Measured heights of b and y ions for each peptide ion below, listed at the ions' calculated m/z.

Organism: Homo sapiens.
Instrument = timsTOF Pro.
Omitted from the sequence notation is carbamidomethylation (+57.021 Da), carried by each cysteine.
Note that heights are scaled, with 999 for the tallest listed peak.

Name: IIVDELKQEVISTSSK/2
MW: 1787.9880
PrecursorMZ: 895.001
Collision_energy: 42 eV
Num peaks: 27
227.175 177 b2
234.145 142 y2
321.177 689 y3
326.244 109 b3
422.225 517 y4
441.271 381 b4
509.257 934 y5
570.313 999 b5
622.341 480 y6
683.397 406 b6
721.409 317 y7
811.492 143 b7
850.452 342 y8
939.551 175 b8
978.510 589 y9
1068.594 181 b9
1106.605 462 y10
1167.662 217 b10
1219.689 156 y11
1280.746 170 b11
1348.732 127 y12
1367.778 82 b12
1463.759 131 y13
1468.826 67 b13
1555.858 15 b14
1562.827 93 y14
1675.911 30 y15

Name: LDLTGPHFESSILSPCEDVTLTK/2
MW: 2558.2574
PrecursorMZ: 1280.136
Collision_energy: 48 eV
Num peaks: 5
361.245 999 y3
462.292 171 y4
561.361 628 y5
805.430 642 y7
1262.630 928 y11

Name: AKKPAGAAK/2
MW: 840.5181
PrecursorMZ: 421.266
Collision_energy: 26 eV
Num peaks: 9
289.187 220 y3
346.208 238 y4
417.246 220 y5
425.287 105 b4
514.298 999 y6
553.346 46 b6
624.383 312 b7
642.393 330 y7
695.420 156 b8

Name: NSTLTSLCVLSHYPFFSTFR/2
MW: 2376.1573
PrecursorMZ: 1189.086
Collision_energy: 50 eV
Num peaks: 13
416.214 469 b4
423.235 348 y3
510.267 984 y4
517.262 363 b5
804.404 741 y6
877.408 424 b8
901.457 999 y7
976.477 772 b9
1064.520 166 y8
1288.611 151 y10
1401.695 605 y11
1476.715 893 b13
1660.794 409 y13

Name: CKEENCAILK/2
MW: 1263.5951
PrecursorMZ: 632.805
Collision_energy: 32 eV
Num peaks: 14
260.197 319 y2
289.133 898 b2
373.281 912 y3
418.175 680 b3
547.218 159 b4
604.349 405 y5
661.261 796 b5
718.392 478 y6
821.292 521 b6
847.434 319 y7
892.329 999 b7
976.477 536 y8
1005.413 159 b8
1118.497 319 b9

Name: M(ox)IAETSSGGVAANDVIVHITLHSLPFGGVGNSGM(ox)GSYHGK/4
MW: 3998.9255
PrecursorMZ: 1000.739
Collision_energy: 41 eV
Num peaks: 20
261.127 726 b2
332.164 999 b3
341.193 212 y3
461.206 939 b4
562.254 939 b5
605.269 318 y12++
648.310 500 y6
736.318 379 b7
784.352 620 y16++
793.340 651 b8
850.361 348 b9
852.367 863 y8
884.410 379 y18++
949.430 636 b10
991.996 741 b20++
1009.481 726 y20++
1048.538 833 b21++
1160.584 166 b23++
1217.126 151 b24++
1234.611 303 y24++

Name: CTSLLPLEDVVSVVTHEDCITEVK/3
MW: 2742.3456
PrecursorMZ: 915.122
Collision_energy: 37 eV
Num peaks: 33
262.086 409 b2
349.118 431 b3
462.202 346 b4
476.271 267 y4
565.761 267 y9++
575.286 999 b5
589.356 74 y5
616.285 590 y10++
665.819 290 y11++
672.339 57 b6
715.353 233 y12++
749.386 233 y6
758.869 57 y13++
785.423 74 b7
857.938 148 y15++
864.413 57 y7
914.465 312 b8
915.451 755 y16++
940.477 221 b17++
979.972 199 y17++
993.456 136 y8
1036.514 199 y18++
1078.006 250 b19++
1085.041 812 y19++
1128.561 199 b10
1130.515 74 y9
1141.583 301 y20++
1198.125 329 y21++
1241.641 494 y22++
1249.593 131 b22++
1292.165 136 y23++
1314.661 57 b12
1330.631 142 y11